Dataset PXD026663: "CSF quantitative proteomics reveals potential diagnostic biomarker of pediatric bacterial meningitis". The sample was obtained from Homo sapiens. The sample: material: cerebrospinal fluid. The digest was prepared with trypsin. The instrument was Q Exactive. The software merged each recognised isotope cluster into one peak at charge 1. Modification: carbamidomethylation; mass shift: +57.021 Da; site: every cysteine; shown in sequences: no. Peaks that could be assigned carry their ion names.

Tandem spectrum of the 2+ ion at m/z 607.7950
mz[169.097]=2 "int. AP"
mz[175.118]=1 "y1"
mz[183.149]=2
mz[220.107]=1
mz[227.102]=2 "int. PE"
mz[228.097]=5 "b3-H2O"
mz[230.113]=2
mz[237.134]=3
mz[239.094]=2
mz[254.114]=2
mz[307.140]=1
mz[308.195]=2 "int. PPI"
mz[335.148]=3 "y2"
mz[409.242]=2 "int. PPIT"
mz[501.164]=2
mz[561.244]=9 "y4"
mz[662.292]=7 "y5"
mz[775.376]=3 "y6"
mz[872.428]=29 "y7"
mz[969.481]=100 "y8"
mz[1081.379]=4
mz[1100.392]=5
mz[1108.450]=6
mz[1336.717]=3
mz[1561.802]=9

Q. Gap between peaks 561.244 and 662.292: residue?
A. Between the peaks lies a gap of 101.048, matching threonine (T), for which the residue mass is 101.048.

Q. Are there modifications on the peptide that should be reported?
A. No, there is none to report.

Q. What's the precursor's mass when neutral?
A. 1213.575 Da, which is the difference m/z − 1.00728 multiplied by 2.

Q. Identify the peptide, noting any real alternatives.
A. SSAPPITPECR
Probability: 99%

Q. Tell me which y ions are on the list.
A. y1, y2, y4, y5, y6, y7 and y8.